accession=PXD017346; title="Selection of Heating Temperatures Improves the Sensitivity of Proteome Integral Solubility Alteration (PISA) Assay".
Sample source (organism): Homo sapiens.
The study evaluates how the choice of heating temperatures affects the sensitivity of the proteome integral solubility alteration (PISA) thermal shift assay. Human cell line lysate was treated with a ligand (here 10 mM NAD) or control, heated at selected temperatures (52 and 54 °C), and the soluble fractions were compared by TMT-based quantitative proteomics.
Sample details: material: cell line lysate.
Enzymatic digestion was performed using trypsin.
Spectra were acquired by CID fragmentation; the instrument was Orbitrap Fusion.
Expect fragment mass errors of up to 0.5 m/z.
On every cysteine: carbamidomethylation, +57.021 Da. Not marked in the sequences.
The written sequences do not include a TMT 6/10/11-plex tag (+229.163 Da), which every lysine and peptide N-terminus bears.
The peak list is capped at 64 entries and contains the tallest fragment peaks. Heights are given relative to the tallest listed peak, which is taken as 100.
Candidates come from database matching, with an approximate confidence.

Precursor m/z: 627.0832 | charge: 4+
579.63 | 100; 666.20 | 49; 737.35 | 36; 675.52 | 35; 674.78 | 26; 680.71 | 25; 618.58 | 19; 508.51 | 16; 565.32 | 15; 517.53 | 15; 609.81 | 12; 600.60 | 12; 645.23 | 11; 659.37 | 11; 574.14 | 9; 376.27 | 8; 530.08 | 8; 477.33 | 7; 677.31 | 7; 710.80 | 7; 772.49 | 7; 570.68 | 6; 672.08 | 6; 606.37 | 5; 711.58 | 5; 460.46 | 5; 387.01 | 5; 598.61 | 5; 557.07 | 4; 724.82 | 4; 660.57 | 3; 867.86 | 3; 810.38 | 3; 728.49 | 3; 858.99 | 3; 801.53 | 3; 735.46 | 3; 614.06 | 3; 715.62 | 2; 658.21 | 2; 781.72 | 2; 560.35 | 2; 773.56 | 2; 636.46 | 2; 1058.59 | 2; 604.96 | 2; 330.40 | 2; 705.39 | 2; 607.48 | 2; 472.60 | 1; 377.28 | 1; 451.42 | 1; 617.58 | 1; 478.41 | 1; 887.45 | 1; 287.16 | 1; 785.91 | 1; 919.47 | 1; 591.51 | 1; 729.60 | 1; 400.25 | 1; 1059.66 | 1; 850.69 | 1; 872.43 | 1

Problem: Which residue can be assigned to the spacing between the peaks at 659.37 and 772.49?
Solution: A difference of 113.12 is observed; it matches leucine or isoleucine (L/I), residue mass 113.08.

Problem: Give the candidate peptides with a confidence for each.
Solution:
  GAMAVIDGNVMAINPSEETK (99%)

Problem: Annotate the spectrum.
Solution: 579.63: b10^2+, 737.35: b13^2+, 674.78: y10^2+, 680.71: b12^2+, 517.53: y7^2+, 609.81: y9^2+, 645.23: b11^2+, 659.37: b5, 574.14: y8^2+, 376.27: y1, 477.33: y2, 772.49: b6, 606.37: y3, 660.57: b5 M+1, 735.46: y4, 560.35: b4, 773.56: b6 M+1, 607.48: y3 M+1, 377.28: y1 M+1, 478.41: y2 M+1

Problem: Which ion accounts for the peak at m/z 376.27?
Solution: The ion at m/z 376.27 is y1, corresponding to the last residue (K), charge 1+.

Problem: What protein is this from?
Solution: Clustered mitochondria protein homolog (CLUH, O75153), residues 396 to 415.

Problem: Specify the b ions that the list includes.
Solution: b4, b5, b6, b10, b11, b12 and b13.

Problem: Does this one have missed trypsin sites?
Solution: It has none.